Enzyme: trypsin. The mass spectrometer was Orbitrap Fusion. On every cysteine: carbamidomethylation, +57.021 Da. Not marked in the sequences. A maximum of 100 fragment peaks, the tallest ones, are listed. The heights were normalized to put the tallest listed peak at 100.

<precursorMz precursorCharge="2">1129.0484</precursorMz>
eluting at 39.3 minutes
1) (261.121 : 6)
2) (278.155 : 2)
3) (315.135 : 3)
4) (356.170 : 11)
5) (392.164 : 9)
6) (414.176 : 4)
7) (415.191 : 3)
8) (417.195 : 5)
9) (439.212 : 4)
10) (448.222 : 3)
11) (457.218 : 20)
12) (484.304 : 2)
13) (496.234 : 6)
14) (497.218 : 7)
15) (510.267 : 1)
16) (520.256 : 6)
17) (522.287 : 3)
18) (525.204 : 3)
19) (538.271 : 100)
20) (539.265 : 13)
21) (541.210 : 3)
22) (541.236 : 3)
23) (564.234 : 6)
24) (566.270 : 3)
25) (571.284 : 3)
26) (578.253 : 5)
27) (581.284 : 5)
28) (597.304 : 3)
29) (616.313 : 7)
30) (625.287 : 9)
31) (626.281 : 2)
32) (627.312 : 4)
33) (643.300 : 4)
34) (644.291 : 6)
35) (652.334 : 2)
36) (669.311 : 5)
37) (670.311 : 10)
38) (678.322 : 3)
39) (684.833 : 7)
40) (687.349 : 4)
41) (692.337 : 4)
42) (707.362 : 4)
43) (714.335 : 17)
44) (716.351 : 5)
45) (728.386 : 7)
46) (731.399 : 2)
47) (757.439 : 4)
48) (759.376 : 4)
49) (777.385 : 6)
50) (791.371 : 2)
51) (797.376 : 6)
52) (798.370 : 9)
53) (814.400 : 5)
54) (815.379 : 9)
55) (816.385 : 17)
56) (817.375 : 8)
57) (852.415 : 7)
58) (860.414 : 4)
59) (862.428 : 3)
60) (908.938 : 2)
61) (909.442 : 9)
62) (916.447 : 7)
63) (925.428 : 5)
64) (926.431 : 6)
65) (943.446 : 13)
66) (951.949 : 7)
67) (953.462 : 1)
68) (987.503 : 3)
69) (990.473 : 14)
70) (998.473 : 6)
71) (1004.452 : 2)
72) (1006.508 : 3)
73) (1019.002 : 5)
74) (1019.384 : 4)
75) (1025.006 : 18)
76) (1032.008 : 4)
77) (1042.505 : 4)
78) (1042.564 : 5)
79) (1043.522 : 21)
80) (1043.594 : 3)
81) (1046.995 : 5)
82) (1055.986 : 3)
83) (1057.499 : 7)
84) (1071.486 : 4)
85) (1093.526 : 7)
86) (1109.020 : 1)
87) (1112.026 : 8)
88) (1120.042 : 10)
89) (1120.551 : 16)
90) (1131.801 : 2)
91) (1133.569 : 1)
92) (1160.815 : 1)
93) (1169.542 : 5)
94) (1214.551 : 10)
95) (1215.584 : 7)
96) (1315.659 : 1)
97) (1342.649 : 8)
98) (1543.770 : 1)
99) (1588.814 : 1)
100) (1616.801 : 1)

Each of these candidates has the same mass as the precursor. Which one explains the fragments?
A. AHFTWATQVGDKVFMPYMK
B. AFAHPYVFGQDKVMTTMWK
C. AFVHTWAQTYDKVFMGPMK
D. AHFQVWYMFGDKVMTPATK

A, that is, AHFTWATQVGDKVFMPYMK. A count of matched b and y ions gives 23 for A, 4 for B, 6 for C and 4 for D.

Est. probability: 0.99
Peaks accounted for:
  261.121 int. PY
  278.155 y2
  356.170 b3
  392.164 int. MPY
  439.212 b4-H2O
  457.218 b4
  520.256 y4-H2O
  538.271 y4
  571.284 y9-NH3 2+
  625.287 b5-H2O
  643.300 b5
  669.311 y5
  714.335 b6
  797.376 b7-H2O
  815.379 b7
  816.385 y6
  860.414 b15 2+
  908.938 b16 2+
  925.428 b8-H2O
  926.431 b8-NH3
  943.446 b8
  990.473 b17 2+
  1025.006 y17 2+
  1042.505 b9
  1043.522 y8
  1046.995 b18-H2O 2+
  1055.986 b18 2+
  1093.526 y18 2+
  1120.042 precursor-H2O 2+
  1120.551 precursor-NH3 2+
  1214.551 b11
  1215.584 y10
  1342.649 b12
  1543.770 y13
  1588.814 b14